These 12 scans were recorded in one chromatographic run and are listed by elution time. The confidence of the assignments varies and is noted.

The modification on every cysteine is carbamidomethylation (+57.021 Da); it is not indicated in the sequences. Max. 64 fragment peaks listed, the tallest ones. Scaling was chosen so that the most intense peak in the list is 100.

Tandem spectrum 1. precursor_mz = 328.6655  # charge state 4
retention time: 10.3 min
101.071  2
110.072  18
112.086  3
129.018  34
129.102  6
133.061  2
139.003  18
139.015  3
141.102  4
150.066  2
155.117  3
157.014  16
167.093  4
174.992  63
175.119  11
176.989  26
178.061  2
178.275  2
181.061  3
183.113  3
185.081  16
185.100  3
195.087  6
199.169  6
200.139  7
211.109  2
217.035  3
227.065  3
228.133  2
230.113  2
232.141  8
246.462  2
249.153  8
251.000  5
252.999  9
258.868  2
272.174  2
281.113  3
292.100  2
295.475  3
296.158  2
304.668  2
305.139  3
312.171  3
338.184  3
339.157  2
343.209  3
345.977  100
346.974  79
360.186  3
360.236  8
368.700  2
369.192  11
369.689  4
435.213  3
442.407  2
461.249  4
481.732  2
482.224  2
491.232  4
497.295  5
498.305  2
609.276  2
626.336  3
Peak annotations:
ion	m/z
imm. Q	101.071
imm. H	110.072
imm. R-17	112.086
y1-18	129.102
a2	200.139
b2-17	211.109
b2	228.133
y4^2	249.153
y5-18^2	304.668
y3-17	343.209
y3	360.236
y6-18^2	368.700
y6-17^2	369.192
y7^2	435.213
y4	497.295
y5	626.336
Best candidate: NLSQDQEHGRK (confidence 90%)
Mass error: +0.1 ppm
Intensity explained: 15%
Protein match: Semenogelin-2 (SEMG2, Q02383)
Protein positions: 272-282
Precursor neutral mass: 1310.633 Da

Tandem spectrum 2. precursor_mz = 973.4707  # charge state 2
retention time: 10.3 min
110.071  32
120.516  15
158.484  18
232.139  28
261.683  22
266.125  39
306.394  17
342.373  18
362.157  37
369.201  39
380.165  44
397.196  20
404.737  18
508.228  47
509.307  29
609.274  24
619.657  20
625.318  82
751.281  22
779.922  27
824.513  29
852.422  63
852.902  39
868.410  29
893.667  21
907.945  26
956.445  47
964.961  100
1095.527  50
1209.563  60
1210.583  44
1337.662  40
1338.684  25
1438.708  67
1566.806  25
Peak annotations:
ion	m/z
imm. H	110.071
y2	232.139
int. QH	266.125
b3-18	362.157
y3	369.201
b3	380.165
b4	508.228
b5	609.274
y5	625.318
y14^2	852.422
y7	868.410
y15-17^2	907.945
p-17^2	964.961
y9	1095.527
y10	1209.563
y11	1337.662
y12	1438.708
Best candidate: NQHQTKNLNQDQQHGR (confidence 99%)
Mass error: +0.3 ppm
Intensity explained: 64%
Protein match: Semenogelin-1 (SEMG1, P04279)
Protein positions: 266-281
Precursor neutral mass: 1944.927 Da

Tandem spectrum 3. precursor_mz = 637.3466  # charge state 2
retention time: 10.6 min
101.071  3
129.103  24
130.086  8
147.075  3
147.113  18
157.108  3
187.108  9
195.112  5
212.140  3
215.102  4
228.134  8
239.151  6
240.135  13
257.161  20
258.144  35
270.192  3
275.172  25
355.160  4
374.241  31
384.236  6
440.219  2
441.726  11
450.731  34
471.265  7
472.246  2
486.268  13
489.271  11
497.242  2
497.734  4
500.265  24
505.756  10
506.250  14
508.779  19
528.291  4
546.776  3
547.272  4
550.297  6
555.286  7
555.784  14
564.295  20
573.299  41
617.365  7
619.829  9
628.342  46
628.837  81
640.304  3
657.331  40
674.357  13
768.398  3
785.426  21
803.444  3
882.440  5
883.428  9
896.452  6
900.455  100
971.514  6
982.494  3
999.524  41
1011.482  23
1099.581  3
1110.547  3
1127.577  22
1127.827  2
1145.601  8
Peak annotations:
ion	m/z
imm. Q	101.071
y1-18	129.103
y1-17	130.086
y1	147.113
int. DV-28	187.108
int. DV	215.102
int. LN	228.134
y2-18	257.161
y2-17	258.144
b2	270.192
y2	275.172
y3	374.241
b3	384.236
b8-18^2	441.726
b8^2	450.731
b4	471.265
y4	489.271
b9^2	500.265
b5	528.291
y10-18^2	550.297
b10-18^2	555.286
b10-17^2	555.784
b10^2	564.295
y5	617.365
p-18^2	628.342
p-17^2	628.837
b6-17	640.304
b6	657.331
b7-17	768.398
b7	785.426
b8-18	882.440
b8-17	883.428
b8	900.455
b9-17	982.494
b9	999.524
y10-18	1099.581
b10-17	1110.547
b10	1127.577
Best candidate: RLNSGEKDVQK (confidence 99%)
Mass error: +0.0 ppm
Intensity explained: 76%
Protein match: Semenogelin-2 (SEMG2, Q02383)
Protein positions: 417-427
Precursor neutral mass: 1272.679 Da

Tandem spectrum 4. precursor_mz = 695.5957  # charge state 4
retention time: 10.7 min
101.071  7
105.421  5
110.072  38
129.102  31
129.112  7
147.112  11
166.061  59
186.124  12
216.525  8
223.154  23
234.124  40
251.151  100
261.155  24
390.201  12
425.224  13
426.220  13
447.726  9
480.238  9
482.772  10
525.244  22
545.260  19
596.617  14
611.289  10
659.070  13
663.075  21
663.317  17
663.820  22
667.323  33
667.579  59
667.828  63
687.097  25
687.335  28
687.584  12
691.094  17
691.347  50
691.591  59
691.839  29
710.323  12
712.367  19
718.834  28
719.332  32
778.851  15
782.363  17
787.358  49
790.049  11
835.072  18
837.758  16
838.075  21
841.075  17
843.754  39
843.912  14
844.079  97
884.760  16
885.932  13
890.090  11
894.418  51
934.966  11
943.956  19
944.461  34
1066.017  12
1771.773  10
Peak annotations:
ion	m/z
imm. Q	101.071
imm. H	110.072
y1-18	129.102
y1	147.112
int. GK	186.124
a2	223.154
b2	251.151
y2	261.155
y3	390.201
y7^2	425.224
y13^3	525.244
y9-17^2	545.260
y15^3	596.617
y10^2	611.289
y23^4	667.323
y23^4+i	667.579
y23^4+2i	667.828
p-18^4	691.094
p-17^4	691.347
y12-17^2	710.323
y6	712.367
y12^2	718.834
y12^2+i	719.332
y13-17^2	778.851
y13^2	787.358
y22^3	843.754
y14^2	843.912
y15^2	894.418
y16-18^2	934.966
y16^2	943.956
y16^2+i	944.461
Best candidate: IHGKSQNQVTIHSQDQEHGHKENK (confidence 99%)
Mass error: -0.3 ppm
Intensity explained: 58%
Protein match: Semenogelin-2 (SEMG2, Q02383)
Protein positions: 322-345
Precursor neutral mass: 2778.354 Da

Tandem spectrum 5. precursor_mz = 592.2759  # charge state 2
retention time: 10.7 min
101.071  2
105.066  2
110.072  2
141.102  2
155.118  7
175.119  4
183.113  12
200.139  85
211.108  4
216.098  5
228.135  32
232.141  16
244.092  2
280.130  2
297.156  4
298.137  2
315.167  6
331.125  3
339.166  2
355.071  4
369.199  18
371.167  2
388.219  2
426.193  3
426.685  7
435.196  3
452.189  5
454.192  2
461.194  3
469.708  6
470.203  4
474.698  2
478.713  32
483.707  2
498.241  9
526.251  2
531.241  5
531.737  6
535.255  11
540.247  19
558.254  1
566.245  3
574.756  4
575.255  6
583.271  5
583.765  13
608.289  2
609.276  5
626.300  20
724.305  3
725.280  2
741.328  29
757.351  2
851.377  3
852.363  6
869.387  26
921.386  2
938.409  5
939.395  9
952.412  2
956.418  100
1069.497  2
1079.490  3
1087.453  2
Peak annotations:
ion	m/z
imm. Q	101.071
imm. H	110.072
y1	175.119
a2	200.139
b2-17	211.108
int. SQ	216.098
b2	228.135
y2	232.141
int. QD	244.092
b3-18	297.156
b3-17	298.137
b3	315.167
int. SQD	331.125
y3	369.199
y6^2	371.167
y7-17^2	426.685
y7^2	435.196
int. QEHG	452.189
y8-18^2	469.708
y8-17^2	470.203
y8^2	478.713
y4	498.241
y9-18^2	526.251
y9^2	535.255
b5	558.254
p-18^2	583.271
p-17^2	583.765
y5-18	608.289
y5-17	609.276
y5	626.300
y6-17	724.305
y6	741.328
y7-18	851.377
y7-17	852.363
y7	869.387
y8-18	938.409
y8-17	939.395
b8	952.412
y8	956.418
y9	1069.497
Best candidate: NLSQDQEHGR (confidence 99%)
Mass error: -0.4 ppm
Intensity explained: 83%
Protein match: Semenogelin-2 (SEMG2, Q02383)
Protein positions: 272-281
Precursor neutral mass: 1182.537 Da

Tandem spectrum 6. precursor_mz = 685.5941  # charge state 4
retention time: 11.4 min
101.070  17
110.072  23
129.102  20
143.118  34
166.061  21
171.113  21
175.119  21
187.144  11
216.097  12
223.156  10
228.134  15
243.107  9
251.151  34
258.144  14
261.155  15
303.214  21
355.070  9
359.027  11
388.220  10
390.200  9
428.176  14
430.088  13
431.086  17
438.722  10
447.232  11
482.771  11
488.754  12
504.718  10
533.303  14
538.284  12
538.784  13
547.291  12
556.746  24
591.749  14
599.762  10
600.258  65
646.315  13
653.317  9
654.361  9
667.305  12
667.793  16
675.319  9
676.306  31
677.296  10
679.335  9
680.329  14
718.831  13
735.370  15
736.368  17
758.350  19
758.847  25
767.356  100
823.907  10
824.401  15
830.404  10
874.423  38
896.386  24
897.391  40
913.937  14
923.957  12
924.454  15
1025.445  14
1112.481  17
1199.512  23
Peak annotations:
ion	m/z
imm. Q	101.070
imm. H	110.072
y1-18	129.102
a2	223.156
b2	251.151
y2	261.155
y3	390.200
int. PSQD	428.176
b8-17^2	438.722
b8^2	447.232
b10-18^2	538.284
b10-17^2	538.784
b10^2	547.291
y11^2	675.319
y12^2	718.831
y13-18^2	758.350
y13-17^2	758.847
y13^2	767.356
y14^2	823.907
y14^2+i	824.401
y22^3	830.404
y15^2	874.423
y16^2	923.957
y16^2+i	924.454
Best candidate: IHGKSQNQVTIPSQDQEHGHKENK (confidence 90%)
Mass error: -0.4 ppm
Intensity explained: 40%
Protein match: Semenogelin-2 (SEMG2, Q02383)
Protein positions: 442-465
Precursor neutral mass: 2738.347 Da

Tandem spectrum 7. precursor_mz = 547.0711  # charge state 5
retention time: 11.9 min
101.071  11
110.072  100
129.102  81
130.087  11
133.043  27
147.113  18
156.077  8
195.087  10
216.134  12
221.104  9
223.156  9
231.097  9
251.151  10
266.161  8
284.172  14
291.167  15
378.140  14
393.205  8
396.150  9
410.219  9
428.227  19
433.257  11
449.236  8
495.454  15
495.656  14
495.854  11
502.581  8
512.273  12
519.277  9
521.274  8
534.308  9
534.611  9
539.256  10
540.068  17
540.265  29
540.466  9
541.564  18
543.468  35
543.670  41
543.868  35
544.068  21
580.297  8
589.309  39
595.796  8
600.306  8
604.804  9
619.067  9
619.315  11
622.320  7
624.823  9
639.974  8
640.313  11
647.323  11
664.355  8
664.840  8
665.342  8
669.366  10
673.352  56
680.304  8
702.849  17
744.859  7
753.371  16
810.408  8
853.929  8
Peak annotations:
ion	m/z
imm. Q	101.071
imm. H	110.072
y1-18	129.102
y1-17	130.087
imm. C(cam)	133.043
y1	147.113
int. HG	195.087
y2-18	216.134
a2	231.097
y3	291.167
b3-18	378.140
y10^3	393.205
b3	396.150
y4-18	410.219
y4	428.227
y12^3	449.236
y22^5	495.454
y22^5+i	495.656
y22^5+2i	495.854
y13^3	502.581
y9-17^2	512.273
y5-17	539.256
p-18^5	543.468
p-17^5	543.670
p-17^5+i	543.868
p-17^5+2i	544.068
y10-18^2	580.297
y10^2	589.309
b11-18^2	604.804
y11^2	624.823
y12-18^2	664.355
y12-17^2	664.840
y12-17^2+i	665.342
y6	669.366
y12^2	673.352
b6-18	680.304
y13-17^2	744.859
y13^2	753.371
Best candidate: EEHSSKVQTSLCPAHQDKLQHGSK (confidence 90%)
Mass error: +1.7 ppm
Intensity explained: 73%
Protein match: Semenogelin-1 (SEMG1, P04279)
Protein positions: 228-251
Precursor neutral mass: 2730.319 Da

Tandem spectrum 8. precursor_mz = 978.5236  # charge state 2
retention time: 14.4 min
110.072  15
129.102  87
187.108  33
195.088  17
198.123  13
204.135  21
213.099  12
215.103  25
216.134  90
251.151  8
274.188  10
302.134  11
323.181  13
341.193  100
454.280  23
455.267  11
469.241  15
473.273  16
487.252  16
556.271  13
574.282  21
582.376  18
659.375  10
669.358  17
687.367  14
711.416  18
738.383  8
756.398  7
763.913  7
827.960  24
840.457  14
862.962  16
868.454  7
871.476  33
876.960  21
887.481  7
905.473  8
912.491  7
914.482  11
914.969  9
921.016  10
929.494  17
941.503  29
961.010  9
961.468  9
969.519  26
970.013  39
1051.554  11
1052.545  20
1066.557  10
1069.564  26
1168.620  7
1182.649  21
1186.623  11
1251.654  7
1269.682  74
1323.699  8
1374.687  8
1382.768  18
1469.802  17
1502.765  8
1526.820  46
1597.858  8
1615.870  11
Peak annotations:
ion	m/z
imm. H	110.072
y1-18	129.102
a2	187.108
int. HG	195.088
int. SK-18	198.123
y2	204.135
b2	215.103
int. SK	216.134
int. IH	251.151
b3	302.134
y3-18	323.181
y3	341.193
y4	454.280
b5-18	469.241
b5	487.252
b6-18	556.271
b6	574.282
y5	582.376
a7	659.375
b7-18	669.358
b7	687.367
y6	711.416
b8-18	756.398
y14^2	763.913
y15^2	827.960
y7	840.457
y16-17^2	862.962
b16-17^2	868.454
y16^2	871.476
b16^2	876.960
b9	887.481
b17^2	905.473
y17-17^2	912.491
y17^2	921.016
y8	941.503
p-18^2	969.519
p-17^2	970.013
y9-18	1051.554
y9-17	1052.545
y9	1069.564
y10	1182.649
y11	1269.682
b13	1374.687
y12	1382.768
y13	1469.802
b14	1502.765
y14	1526.820
b15-18	1597.858
b15	1615.870
Best candidate: DVSKGSISIQTEEKIHGK (confidence 99%)
Mass error: +0.1 ppm
Intensity explained: 88%
Protein match: Semenogelin-2 (SEMG2, Q02383)
Protein positions: 308-325
Precursor neutral mass: 1955.033 Da

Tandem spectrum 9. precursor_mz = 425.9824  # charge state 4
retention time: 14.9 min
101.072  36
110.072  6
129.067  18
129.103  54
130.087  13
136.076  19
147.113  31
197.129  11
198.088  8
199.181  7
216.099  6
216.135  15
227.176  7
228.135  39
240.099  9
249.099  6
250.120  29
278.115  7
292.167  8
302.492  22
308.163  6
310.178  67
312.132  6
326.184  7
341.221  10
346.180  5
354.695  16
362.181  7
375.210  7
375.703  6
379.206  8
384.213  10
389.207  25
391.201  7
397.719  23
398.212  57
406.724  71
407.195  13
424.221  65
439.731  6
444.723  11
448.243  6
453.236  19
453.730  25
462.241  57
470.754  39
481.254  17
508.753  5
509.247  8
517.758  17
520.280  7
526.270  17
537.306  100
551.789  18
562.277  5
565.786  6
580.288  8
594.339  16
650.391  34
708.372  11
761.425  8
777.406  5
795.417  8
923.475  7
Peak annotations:
ion	m/z
imm. Q	101.072
imm. H	110.072
y1-18	129.103
y1-17	130.087
imm. Y	136.076
y1	147.113
int. SQ-18	198.088
int. LL-28	199.181
int. SQ	216.099
b2	216.135
int. LL	227.176
int. LN	228.135
int. NY-28	250.120
int. NY	278.115
y2-18	292.167
y2	310.178
b6^2	326.184
int. LLN	341.221
b7-17^2	346.180
b7^2	354.695
b8-18^2	389.207
int. LNY	391.201
b8^2	398.212
y3-17	407.195
y3	424.221
b9-18^2	453.236
b9-17^2	453.730
b9^2	462.241
b4	481.254
b10-17^2	517.758
y4-17	520.280
b10^2	526.270
y4	537.306
b5	594.339
y5	650.391
y6-17	761.425
b8-18	777.406
b8	795.417
b9	923.475
Best candidate: SKQHLGGSQQLLNYK (confidence 99%)
Mass error: -0.0 ppm
Intensity explained: 73%
Protein match: Semenogelin-2 (SEMG2, Q02383)
Protein positions: 96-110
Precursor neutral mass: 1699.900 Da

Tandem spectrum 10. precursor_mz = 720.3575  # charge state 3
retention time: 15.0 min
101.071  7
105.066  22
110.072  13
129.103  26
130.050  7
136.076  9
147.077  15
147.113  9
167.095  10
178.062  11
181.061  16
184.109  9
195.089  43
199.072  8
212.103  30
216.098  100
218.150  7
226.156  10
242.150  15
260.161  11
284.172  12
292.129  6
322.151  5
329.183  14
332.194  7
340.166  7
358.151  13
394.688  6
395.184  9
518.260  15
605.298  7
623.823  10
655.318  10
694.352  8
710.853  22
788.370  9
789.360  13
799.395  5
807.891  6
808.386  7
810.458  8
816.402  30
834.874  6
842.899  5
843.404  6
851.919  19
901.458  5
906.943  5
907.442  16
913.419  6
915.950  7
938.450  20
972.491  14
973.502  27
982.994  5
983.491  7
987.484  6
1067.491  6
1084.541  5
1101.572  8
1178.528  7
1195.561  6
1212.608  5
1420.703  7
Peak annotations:
ion	m/z
imm. Q	101.071
imm. H	110.072
y1-18	129.103
y1	147.113
int. HG-28	167.095
int. PN-28	184.109
int. HG	195.089
b2-17	199.072
int. PN	212.103
b2	216.098
y2	218.150
int. PK	226.156
int. QI	242.150
b3	329.183
y3	332.194
y5	518.260
y6	655.318
int. PNPKQE	694.352
y12^2	710.853
y14-17^2	807.891
y14-17^2+i	808.386
y14^2	816.402
y15-17^2	843.404
y15^2	851.919
y16-18^2	906.943
y16-17^2	907.442
y16^2	915.950
y8	938.450
y17^2	972.491
y9	1067.491
y10-17	1178.528
y10	1195.561
y12	1420.703
Best candidate: SQIQAPNPKQEPWHGENAK (confidence 99%)
Mass error: -2.3 ppm
Intensity explained: 65%
Protein match: Semenogelin-1 (SEMG1, P04279)
Protein positions: 386-404
Precursor neutral mass: 2158.051 Da

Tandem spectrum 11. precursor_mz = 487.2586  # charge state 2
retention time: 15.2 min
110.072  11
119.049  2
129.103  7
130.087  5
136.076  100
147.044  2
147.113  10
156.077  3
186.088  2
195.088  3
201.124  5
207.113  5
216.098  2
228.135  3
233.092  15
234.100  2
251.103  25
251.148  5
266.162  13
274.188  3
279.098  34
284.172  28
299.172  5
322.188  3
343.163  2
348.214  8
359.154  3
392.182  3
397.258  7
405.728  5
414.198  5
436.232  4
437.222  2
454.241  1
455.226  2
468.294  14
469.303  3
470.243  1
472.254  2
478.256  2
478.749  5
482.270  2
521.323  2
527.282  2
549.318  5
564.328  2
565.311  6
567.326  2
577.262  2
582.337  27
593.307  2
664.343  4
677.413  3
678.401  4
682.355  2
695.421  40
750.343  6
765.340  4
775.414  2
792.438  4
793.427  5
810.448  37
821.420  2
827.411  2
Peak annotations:
ion	m/z
imm. H	110.072
y1-18	129.103
y1-17	130.087
imm. Y	136.076
y1	147.113
a2	201.124
y2-18	266.162
y2	284.172
int. LAH	322.188
b3	343.163
y4	468.294
p-18^2	478.256
p-17^2	478.749
b7	827.411
Best candidate: VENYLAHK (confidence 25%)
Precursor neutral mass: 972.503 Da

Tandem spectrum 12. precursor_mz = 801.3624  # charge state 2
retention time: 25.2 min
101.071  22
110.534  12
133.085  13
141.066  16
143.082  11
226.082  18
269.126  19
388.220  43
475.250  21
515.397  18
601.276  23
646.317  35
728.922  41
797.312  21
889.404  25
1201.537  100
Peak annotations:
ion	m/z
imm. Q	101.071
b2-18	141.066
b3-18	269.126
y4	388.220
y5	475.250
y12^2	601.276
y7	646.317
y9	889.404
y12	1201.537
Best candidate: GTQNPSQDQGNSPSGK (confidence 90%)
Mass error: +1.6 ppm
Intensity explained: 69%
Precursor neutral mass: 1600.710 Da

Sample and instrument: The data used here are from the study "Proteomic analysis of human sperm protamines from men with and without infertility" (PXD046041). Biological source: Homo sapiens. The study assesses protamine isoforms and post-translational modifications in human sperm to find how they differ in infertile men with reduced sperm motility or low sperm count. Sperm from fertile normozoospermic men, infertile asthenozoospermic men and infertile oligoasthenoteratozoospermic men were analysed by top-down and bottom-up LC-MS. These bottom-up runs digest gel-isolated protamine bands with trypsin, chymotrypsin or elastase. Experimental condition: material: sperm; extract: acid-extracted protamines, gel bands of protamine 1 and 2. Digest: trypsin. Measurements were performed with Orbitrap Fusion Lumos as the instrument.